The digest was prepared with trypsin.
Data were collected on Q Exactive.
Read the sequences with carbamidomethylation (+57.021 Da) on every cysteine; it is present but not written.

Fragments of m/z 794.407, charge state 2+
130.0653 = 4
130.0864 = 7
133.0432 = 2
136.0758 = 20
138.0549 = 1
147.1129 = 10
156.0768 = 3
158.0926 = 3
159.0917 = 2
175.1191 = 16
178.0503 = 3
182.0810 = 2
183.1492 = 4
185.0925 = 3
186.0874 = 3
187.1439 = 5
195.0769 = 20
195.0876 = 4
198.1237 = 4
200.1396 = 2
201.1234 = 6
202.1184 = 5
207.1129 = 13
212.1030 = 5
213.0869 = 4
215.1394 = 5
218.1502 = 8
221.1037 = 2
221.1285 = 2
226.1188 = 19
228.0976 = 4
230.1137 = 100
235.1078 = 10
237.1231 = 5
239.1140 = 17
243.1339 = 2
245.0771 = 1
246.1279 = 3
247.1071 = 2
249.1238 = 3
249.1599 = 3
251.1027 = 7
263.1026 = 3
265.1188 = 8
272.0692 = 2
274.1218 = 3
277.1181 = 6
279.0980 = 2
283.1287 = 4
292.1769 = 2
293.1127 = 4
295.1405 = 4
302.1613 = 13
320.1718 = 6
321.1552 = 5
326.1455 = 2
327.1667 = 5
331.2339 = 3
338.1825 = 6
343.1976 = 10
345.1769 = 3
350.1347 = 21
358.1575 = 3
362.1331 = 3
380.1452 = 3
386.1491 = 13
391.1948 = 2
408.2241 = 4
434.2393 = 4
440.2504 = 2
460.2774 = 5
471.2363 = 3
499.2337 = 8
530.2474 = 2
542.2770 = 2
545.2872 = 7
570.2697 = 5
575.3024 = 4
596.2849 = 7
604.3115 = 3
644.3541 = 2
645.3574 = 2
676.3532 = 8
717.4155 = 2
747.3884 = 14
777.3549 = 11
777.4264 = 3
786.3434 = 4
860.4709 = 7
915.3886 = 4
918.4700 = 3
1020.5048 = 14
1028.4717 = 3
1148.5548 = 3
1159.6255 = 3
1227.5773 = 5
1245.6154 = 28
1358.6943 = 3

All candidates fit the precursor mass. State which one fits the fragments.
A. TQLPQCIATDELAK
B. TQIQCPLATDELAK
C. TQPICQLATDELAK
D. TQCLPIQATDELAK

A

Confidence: confident
Peak annotations: y1 (147.1129); y2 (218.1502); y3 (331.2339); y4 (460.2774); y5 (575.3024); y6 (676.3532); y7 (747.3884); y8 (860.4709); y9 (1020.5048); y10 (1148.5548); y11 (1245.6154); y12 (1358.6943); b2 (230.1137); b3 (343.1976); b4 (440.2504); y1-17 (130.0864); y2-18 (200.1396); y2-17 (201.1234); b2-18 (212.1030); b2-17 (213.0869); a2 (202.1184); int(PQC) (386.1491); int(LPQC) (499.2337); int(PQCIA) (570.2697); imm. C(cam) (133.0432)